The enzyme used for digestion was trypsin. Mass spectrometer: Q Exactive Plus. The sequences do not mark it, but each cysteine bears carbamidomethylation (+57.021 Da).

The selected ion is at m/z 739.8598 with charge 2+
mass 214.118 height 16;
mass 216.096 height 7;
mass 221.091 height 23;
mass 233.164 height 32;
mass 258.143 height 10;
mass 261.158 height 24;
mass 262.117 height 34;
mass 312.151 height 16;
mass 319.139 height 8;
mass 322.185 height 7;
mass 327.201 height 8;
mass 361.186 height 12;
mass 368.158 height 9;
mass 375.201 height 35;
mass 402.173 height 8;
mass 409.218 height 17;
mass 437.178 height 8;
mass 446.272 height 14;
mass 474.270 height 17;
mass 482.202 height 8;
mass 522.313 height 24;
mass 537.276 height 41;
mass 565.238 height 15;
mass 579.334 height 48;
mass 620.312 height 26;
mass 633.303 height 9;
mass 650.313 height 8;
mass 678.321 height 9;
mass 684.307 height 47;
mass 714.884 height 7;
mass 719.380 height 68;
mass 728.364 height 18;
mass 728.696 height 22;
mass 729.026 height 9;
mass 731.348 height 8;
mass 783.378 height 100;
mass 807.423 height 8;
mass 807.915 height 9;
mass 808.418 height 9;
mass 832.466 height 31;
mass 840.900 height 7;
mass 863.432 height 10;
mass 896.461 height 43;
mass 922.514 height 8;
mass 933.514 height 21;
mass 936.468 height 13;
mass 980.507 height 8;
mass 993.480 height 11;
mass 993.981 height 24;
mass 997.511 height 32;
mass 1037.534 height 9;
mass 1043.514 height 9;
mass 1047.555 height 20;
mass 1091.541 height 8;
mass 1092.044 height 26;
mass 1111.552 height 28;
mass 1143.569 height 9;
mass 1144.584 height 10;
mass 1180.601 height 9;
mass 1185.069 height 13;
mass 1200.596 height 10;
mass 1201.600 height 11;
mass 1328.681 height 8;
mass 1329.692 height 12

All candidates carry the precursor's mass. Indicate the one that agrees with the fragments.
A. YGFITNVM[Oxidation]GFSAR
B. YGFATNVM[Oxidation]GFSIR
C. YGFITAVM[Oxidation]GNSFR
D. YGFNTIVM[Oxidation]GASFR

Option: D; peptide: YGFNTIVM[Oxidation]GASFR.

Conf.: near certain, 99%
Labelled peaks: 783.378 -> y7, 719.380 -> y7-CH4SO, 684.307 -> y6, 896.461 -> y8, 537.276 -> y5, 997.511 -> y9, 832.466 -> y8-CH4SO, 1111.552 -> y10, 620.312 -> y6-CH4SO, 221.091 -> b2, 933.514 -> y9-CH4SO, 1047.555 -> y10-CH4SO, 409.218 -> y3, 565.238 -> b5-H2O, 678.321 -> b6-H2O, 368.158 -> b3, 731.348 -> precursor-NH3++, 482.202 -> b4, 319.139 -> internal-GFN, 216.096 -> internal-GAS, 322.185 -> y2